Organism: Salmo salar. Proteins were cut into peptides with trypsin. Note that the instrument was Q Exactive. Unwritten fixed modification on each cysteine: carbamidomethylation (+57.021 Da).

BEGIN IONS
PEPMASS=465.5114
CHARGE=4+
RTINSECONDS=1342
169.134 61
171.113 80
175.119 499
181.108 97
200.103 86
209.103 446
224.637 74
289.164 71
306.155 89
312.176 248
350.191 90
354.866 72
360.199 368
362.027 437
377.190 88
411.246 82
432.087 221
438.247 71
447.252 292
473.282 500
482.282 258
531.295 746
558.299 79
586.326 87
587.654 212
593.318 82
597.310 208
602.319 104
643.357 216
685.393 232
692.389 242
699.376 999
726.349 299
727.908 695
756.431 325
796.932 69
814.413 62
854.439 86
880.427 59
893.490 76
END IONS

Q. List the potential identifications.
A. VPAHAVVSRKDPELANR
Confidence: 0.99
Alternative assignments: n/a

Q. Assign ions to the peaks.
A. [(175.119, "y(1)"), (289.164, "y(2)"), (360.199, "y(3)"), (473.282, "y(4)"), (602.319, "y(5)"), (699.376, "y(6)"), (350.191, "y(6)++"), (814.413, "y(7)"), (593.318, "y(10)++"), (692.389, "y(12)++"), (727.908, "y(13)++"), (531.295, "y(14)+++"), (169.134, "a(2)"), (171.113, "internal AV"), (181.108, "internal AH-CO"), (209.103, "internal AH"), (306.155, "internal PAH"), (377.190, "internal PAHA")]

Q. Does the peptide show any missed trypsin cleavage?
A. The missed-cleavage count is 2, with no cut after R9 and K10.

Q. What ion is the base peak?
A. The peak at m/z 699.376 is assigned to y(6), which represents the last 6 residues (PELANR), charge 1+.